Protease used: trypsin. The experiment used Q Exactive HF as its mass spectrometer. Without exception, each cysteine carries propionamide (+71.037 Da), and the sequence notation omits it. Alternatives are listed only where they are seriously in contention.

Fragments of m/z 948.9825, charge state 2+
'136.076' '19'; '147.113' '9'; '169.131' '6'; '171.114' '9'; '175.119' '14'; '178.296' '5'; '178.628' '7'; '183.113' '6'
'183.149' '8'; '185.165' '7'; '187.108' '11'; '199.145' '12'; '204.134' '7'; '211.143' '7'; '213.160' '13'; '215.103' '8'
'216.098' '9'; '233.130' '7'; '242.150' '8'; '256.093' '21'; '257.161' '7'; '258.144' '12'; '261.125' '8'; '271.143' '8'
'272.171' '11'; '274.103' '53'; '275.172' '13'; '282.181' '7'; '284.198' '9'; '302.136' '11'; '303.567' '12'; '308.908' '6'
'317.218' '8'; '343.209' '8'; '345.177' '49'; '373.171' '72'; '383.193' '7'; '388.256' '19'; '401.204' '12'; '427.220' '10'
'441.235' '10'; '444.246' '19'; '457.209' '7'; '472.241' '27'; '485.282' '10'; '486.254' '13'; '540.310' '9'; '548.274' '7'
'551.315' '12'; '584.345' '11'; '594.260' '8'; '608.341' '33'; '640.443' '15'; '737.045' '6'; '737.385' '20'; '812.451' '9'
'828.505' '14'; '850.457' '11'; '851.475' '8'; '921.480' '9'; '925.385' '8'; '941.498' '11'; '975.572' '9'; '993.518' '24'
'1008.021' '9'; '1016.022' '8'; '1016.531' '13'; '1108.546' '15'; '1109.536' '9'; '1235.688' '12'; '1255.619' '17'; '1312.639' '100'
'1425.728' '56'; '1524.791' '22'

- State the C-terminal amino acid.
  Lysine (K).

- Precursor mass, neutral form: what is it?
  The m/z less the proton mass (1.00728), all multiplied by 2, is 1895.950 Da.

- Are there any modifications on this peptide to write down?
  Modified: yes (methylation on E10).

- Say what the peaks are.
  {"1312.64": "y_11", "373.17": "b_4", "1425.73": "y_12", "274.10": "b_3", "345.18": "a_4", "608.34": "y_5", "472.24": "b_5", "993.52": "y_8", "1524.79": "y_13", "256.09": "b_3-H2O", "737.39": "y_6", "136.08": "imm Y", "388.26": "y_3", "444.25": "a_5", "1255.62": "y_10", "1108.55": "y_9", "213.16": "int. VL", "275.17": "y_2", "401.20": "int. SDVV", "258.14": "y_2-NH3", "199.15": "int. VV", "551.32": "y_4", "302.14": "int. SDV", "850.46": "y_7", "187.11": "int. DV-CO", "171.11": "int. LG", "147.11": "y_1", "215.10": "int. DV", "242.15": "int. LQ", "257.16": "y_2-H2O", "185.17": "int. VL-CO"}

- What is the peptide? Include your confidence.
  ASDVVLGFDE(+14.02)LEGYLQK, probability 90%

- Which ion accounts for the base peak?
  The peak at m/z 1312.639 is assigned to y_11, which represents the last 11 residues (GFDELEGYLQK), charge 1+.

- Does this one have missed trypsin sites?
  None present.

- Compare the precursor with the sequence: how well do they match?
  That is an error of -0.6 ppm, since the calculated m/z is 948.9831.